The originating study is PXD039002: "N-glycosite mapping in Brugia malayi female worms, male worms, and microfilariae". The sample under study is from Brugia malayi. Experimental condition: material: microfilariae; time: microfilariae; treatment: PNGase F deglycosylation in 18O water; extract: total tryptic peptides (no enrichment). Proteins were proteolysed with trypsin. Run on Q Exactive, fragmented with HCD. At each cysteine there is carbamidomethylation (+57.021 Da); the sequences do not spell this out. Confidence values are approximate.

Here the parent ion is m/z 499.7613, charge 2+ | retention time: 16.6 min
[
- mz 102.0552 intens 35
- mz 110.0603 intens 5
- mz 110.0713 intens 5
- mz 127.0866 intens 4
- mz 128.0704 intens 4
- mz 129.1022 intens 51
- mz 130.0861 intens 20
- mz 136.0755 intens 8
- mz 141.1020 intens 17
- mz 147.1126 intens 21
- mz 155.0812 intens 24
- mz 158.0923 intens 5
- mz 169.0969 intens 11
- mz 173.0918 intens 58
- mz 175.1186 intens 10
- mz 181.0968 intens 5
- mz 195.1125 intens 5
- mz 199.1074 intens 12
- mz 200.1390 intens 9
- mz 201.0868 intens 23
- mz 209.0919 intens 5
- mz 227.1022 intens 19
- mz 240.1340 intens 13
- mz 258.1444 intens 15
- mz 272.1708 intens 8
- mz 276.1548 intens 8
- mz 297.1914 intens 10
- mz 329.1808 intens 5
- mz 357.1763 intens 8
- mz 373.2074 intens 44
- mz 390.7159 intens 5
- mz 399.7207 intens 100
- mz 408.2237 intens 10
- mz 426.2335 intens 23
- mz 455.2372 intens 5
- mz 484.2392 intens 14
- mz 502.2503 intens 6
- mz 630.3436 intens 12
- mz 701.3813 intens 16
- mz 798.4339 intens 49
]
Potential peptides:
#1 AEPAKEPEK, probability 99%
Modified residues: none
Molecular formula: C43H71N11O16
Mass error: +0.0 ppm
Backbone bonds with an ion: 7 of 8
Source protein: BMA-HSP-110 (bma-hsp-110, A0A0K0IYH1)
Residues: 778-786
Species: Brugia malayi
Measured neutral mass: 997.508 Da
Assigned peaks: y_7²⁺ 399.7207 | a_2 173.0918 | y_1-H2O 129.1022 | y_7 798.4339 | y_3 373.2074 | immonium E 102.0552 | EPAK internal 426.2335 | b_2 201.0868 | y_1 147.1126 | y_1-NH3 130.0861 | EP internal 227.1022 | PA-CO internal 141.1020 | y_6 701.3813 | y_2-H2O 258.1444 | y_4-H2O 484.2392 | b_5-H2O²⁺ 240.1340 | EP-CO internal 199.1074 | y_5 630.3436 | PA internal 169.0969 | PAK internal 297.1914 | AK internal 200.1390 | y_2 276.1548 | y_4 502.2503 | EP-H2O internal 209.0919 | y_8-H2O²⁺ 455.2372 | AKE internal 329.1808 | y_7-H2O²⁺ 390.7159